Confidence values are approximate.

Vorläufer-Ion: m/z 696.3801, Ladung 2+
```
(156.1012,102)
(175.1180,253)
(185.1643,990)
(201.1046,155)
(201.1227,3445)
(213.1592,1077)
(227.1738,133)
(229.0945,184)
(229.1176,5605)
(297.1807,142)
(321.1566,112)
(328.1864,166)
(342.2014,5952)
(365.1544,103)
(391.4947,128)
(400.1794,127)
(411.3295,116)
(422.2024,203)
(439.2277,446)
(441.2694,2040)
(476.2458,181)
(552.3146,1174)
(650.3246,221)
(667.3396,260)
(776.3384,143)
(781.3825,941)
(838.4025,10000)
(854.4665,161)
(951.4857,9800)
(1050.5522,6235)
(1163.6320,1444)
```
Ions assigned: 175.1180 [y1], 439.2277 [y3], 552.3146 [y4], 667.3396 [y5], 781.3825 [y6], 838.4025 [y7], 951.4857 [y8], 476.2458 [y8^2], 1050.5522 [y9], 1163.6320 [y10], 229.1176 [b2], 342.2014 [b3], 441.2694 [b4], 321.1566 [y2-17], 422.2024 [y3-17], 201.1227 [a2], 185.1643 [int IV-28], 213.1592 [int IV], 227.1738 [int II], 400.1794 [int IGND]
Ranked matches:
#1 DIIVIGNDITYR [firm]
Monoisotopic mass: 1390.7456 Da
Mass error: +0.0 ppm
Intensity explained: 97%
Bond coverage: 9 of 11
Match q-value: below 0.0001
Protein match: Acetyl-CoA carboxylase 1 (ACACA, Q13085)
Position in protein: 1676-1687
Organism: Homo sapiens
Observed mass: 1390.746 Da
Residues whose order the peaks leave open: D1-I2, T10-Y11

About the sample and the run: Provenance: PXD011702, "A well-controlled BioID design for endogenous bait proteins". Source organism: Homo sapiens. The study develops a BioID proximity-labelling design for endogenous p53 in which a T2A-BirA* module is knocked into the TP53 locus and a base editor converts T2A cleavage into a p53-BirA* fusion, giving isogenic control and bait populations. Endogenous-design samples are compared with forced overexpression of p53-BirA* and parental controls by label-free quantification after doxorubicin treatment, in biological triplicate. Digestion enzyme: trypsin. Acquisition instrument: Q Exactive. Processing: isotope clusters collapsed and converted to charge 1; other peaks left as measured.